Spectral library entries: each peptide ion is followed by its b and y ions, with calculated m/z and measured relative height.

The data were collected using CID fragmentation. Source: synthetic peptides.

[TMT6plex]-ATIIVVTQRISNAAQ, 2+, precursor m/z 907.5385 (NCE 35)
<peaks>
301.207	6 [b1];
402.255	10 [b2];
403.194	2 [y4];
490.226	2 [y5];
515.339	18 [b3];
606.387	8 [b9^2];
628.423	28 [b4];
662.929	4 [b10^2];
706.445	5 [b11^2];
706.915	1 [y13^2];
727.492	25 [b5];
757.438	1 [y14^2];
759.411	5 [y7];
763.467	14 [b12^2];
798.985	27 [b13^2];
826.560	19 [b6];
834.504	100 [b14^2];
887.469	9 [y8];
927.608	4 [b7];
988.517	18 [y9];
1055.666	2 [b8];
1087.585	22 [y10];
1186.654	28 [y11];
1211.767	3 [b9];
1299.738	21 [y12];
1324.851	5 [b10];
1411.883	3 [b11];
1412.822	8 [y13];
1513.870	10 [y14];
1525.926	1 [b12];
1596.964	1 [b13];
1668.001	2 [b14]
</peaks>

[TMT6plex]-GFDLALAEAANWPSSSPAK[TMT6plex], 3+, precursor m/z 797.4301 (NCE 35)
<peaks>
376.276	17 [y1];
447.313	4 [y2];
451.761	15 [y7^2];
544.366	64 [y3];
549.287	4 [b3];
601.822	2 [y9^2];
631.398	17 [y4];
637.341	4 [y10^2];
662.371	9 [b4];
672.859	4 [y11^2];
718.430	9 [y5];
733.408	15 [b5];
737.380	4 [y12^2];
772.899	4 [y13^2];
805.462	6 [y6];
829.441	4 [y14^2];
846.492	9 [b6];
864.960	4 [y15^2];
902.514	100 [y7];
917.529	6 [b7];
1046.572	9 [b8];
1052.549	2 [y18^2];
1088.594	6 [y8];
1117.609	13 [b9];
1188.646	6 [b10];
1202.637	2 [y9];
1302.689	9 [b11];
1488.768	13 [b12]
</peaks>

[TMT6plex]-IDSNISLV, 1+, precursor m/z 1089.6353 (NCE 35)
<peaks>
343.254	6 [b1];
458.281	40 [b2];
545.329	10 [y5];
659.356	71 [b4];
772.440	97 [b5];
859.472	85 [b6];
972.556	100 [b7]
</peaks>

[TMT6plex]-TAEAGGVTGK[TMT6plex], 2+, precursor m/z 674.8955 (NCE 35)
<peaks>
331.218	28 [b1];
345.721	5 [y5^2];
374.232	12 [y6^2];
376.276	33 [y1];
402.255	23 [b2];
433.297	33 [y2];
474.272	3 [y8^2];
509.790	3 [y9^2];
531.298	100 [b3];
534.345	67 [y3];
602.335	65 [b4];
633.413	25 [y4];
659.356	51 [b5];
690.435	25 [y5];
716.378	40 [b6];
747.456	85 [y6];
815.446	48 [b7];
818.493	86 [y7];
916.494	39 [b8];
947.536	42 [y8];
973.515	14 [b9];
1018.573	43 [y9]
</peaks>

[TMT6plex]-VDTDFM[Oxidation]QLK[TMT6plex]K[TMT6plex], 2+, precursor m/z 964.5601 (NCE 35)
<peaks>
444.266	50 [b2];
634.894	25 [y6^2];
660.340	100 [b4];
733.534	25 [y2];
742.931	50 [y8^2];
1268.780	50 [y6]
</peaks>

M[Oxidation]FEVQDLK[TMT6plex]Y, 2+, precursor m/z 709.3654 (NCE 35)
<peaks>
295.111	27 [b2];
424.154	37 [b3];
448.258	1 [y5^2];
497.792	3 [y6^2];
523.222	37 [b4];
539.339	62 [y2];
562.313	9 [y7^2];
618.828	100 [b8^2];
635.848	5 [y8^2];
651.281	17 [b5];
652.423	32 [y3];
766.308	15 [b6];
767.450	55 [y4];
879.392	23 [b7];
895.509	70 [y5];
994.577	42 [y6];
1123.620	17 [y7];
1270.688	1 [y8]
</peaks>

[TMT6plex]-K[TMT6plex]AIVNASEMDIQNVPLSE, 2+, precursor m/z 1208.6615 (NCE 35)
<peaks>
445.229	5 [y4];
587.428	2 [b1];
658.341	2 [y6];
701.910	3 [b9^2];
759.424	29 [b10^2];
771.549	3 [b3];
815.966	8 [b11^2];
870.618	5 [b4];
879.995	20 [b12^2];
937.016	37 [b13^2];
984.661	3 [b5];
986.551	100 [b14^2];
1055.698	4 [b6];
1091.619	2 [b16^2];
1135.135	3 [b17^2];
1142.730	2 [b7];
1271.772	4 [b8];
1402.813	4 [b9];
1517.840	9 [b10];
1630.924	8 [b11];
1758.858	3 [y16];
1873.025	2 [b13];
1972.094	13 [b14]
</peaks>

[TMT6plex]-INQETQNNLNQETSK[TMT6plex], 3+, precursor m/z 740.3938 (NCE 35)
<peaks>
343.254	6 [b1];
376.276	48 [y1];
411.232	21 [y5^2];
457.297	1 [b2];
463.308	58 [y2];
468.253	17 [y6^2];
524.795	11 [y7^2];
564.355	73 [y3];
581.817	18 [y8^2];
585.356	13 [b3];
638.838	10 [y9^2];
693.398	46 [y4];
702.868	17 [y10^2];
714.398	100 [b4];
815.446	14 [b5];
821.457	31 [y5];
881.942	11 [y13^2];
935.500	28 [y6];
938.964	4 [y14^2];
943.505	20 [b6];
1048.584	4 [y7];
1057.548	17 [b7];
1162.627	4 [y8];
1171.590	8 [b8];
1276.669	4 [y9];
1284.675	14 [b9];
1398.718	7 [b10]
</peaks>

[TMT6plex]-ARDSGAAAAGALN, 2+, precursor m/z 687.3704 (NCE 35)
<peaks>
246.145	2 [y2];
394.217	1 [b6^2];
429.735	2 [b7^2];
445.241	2 [y5];
457.308	2 [b2];
465.254	7 [b8^2];
500.772	8 [b9^2];
516.278	2 [y6];
529.283	33 [b10^2];
564.802	77 [b11^2];
572.335	20 [b3];
587.315	1 [y7];
621.344	100 [b12^2];
658.352	1 [y8];
659.367	2 [b4];
787.426	3 [b6];
802.405	5 [y10];
858.463	6 [b7];
929.500	10 [b8];
1000.537	10 [b9];
1057.559	3 [b10];
1128.596	11 [b11];
1241.680	2 [b12]
</peaks>

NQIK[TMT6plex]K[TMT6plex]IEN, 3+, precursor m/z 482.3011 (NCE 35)
<peaks>
243.109	23 [b2];
262.103	11 [y2];
356.193	11 [b3];
357.229	36 [b4^2];
366.726	8 [y4^2];
375.187	18 [y3];
535.858	31 [b5^2];
545.355	31 [y5^2];
592.400	100 [b6^2];
601.897	55 [y6^2];
656.921	26 [b7^2];
713.451	2 [b4];
732.445	10 [y4]
</peaks>

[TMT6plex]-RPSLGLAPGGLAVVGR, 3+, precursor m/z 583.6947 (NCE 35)
<peaks>
175.119	2 [y1];
215.642	2 [y4^2];
232.140	3 [y2];
285.682	2 [b3^2];
331.209	8 [y3];
342.224	1 [b4^2];
370.734	19 [b5^2];
386.271	3 [b1];
413.251	66 [y9^2];
427.276	45 [b6^2];
430.277	16 [y4];
448.769	46 [y10^2];
462.795	70 [b7^2];
501.314	36 [y5];
511.321	10 [b8^2];
539.832	7 [b9^2];
568.343	19 [b10^2];
614.398	8 [y6];
624.885	24 [b11^2];
660.404	43 [b12^2];
671.420	20 [y7];
683.440	1 [b4];
709.938	25 [b13^2];
728.441	43 [y8];
740.462	6 [b5];
759.472	8 [b14^2];
787.983	7 [b15^2];
825.494	100 [y9];
853.546	19 [b6];
896.531	21 [y10];
924.583	45 [b7];
1009.615	1 [y11];
1066.637	2 [y12];
1135.678	1 [b10]
</peaks>

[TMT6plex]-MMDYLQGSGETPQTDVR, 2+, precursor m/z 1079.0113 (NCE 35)
<peaks>
361.211	9 [b1];
473.235	1 [y8^2];
490.262	5 [y4];
492.251	9 [b2];
545.262	1 [y10^2];
607.278	100 [b3];
618.321	1 [y5];
637.802	2 [y12^2];
715.373	32 [y6];
770.341	35 [b4];
816.421	33 [y7];
833.389	7 [y15^2];
883.426	34 [b5];
945.464	6 [y8];
1002.485	20 [y9];
1011.484	41 [b6];
1068.506	7 [b7];
1089.517	5 [y10];
1146.539	43 [y11];
1155.538	11 [b8];
1212.559	8 [b9];
1274.597	19 [y12];
1341.602	36 [b10];
1387.681	20 [y13];
1442.649	27 [b11];
1550.745	60 [y14];
1665.771	8 [y15];
1667.761	3 [b13];
1796.812	10 [y16];
1883.835	44 [b15];
1982.904	8 [b16]
</peaks>

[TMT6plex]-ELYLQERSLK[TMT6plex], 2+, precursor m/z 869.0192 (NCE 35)
<peaks>
359.213	30 [b1];
376.276	25 [y1];
472.297	25 [b2];
489.360	9 [y2];
551.843	2 [y7^2];
576.392	24 [y3];
581.327	8 [b7^2];
624.843	12 [b8^2];
633.374	9 [y8^2];
635.360	39 [b3];
681.385	9 [b9^2];
689.916	100 [y9^2];
732.493	49 [y4];
748.444	31 [b4];
861.536	8 [y5];
876.503	14 [b5];
989.594	21 [y6];
1005.545	36 [b6];
1102.678	28 [y7];
1161.646	11 [b7];
1248.679	11 [b8];
1265.741	30 [y8];
1361.763	20 [b9];
1378.826	24 [y9]
</peaks>

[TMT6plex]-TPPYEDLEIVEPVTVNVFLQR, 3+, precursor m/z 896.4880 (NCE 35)
<peaks>
282.169	1 [y4^2];
303.178	4 [y2];
331.218	4 [b1];
416.262	8 [y3];
428.271	2 [b2];
438.259	1 [y7^2];
488.782	7 [y8^2];
525.323	2 [b3];
538.317	3 [y9^2];
563.330	15 [y4];
586.843	24 [y10^2];
651.364	12 [y11^2];
662.398	3 [y5];
688.387	4 [b4];
700.898	7 [y12^2];
757.440	8 [y13^2];
776.441	17 [y6];
817.429	6 [b5];
821.962	7 [y14^2];
875.510	100 [y7];
878.504	63 [y15^2];
932.456	7 [b6];
936.017	2 [y16^2];
976.557	10 [y8];
1000.539	8 [y17^2];
1045.540	5 [b7];
1075.626	9 [y9];
1082.070	1 [y18^2];
1130.597	7 [y19^2];
1172.679	59 [y10];
1174.583	14 [b8];
1179.123	3 [y20^2];
1287.667	8 [b9];
1301.721	15 [y11];
1386.735	7 [b10];
1400.790	3 [y12];
1515.778	14 [b11]
</peaks>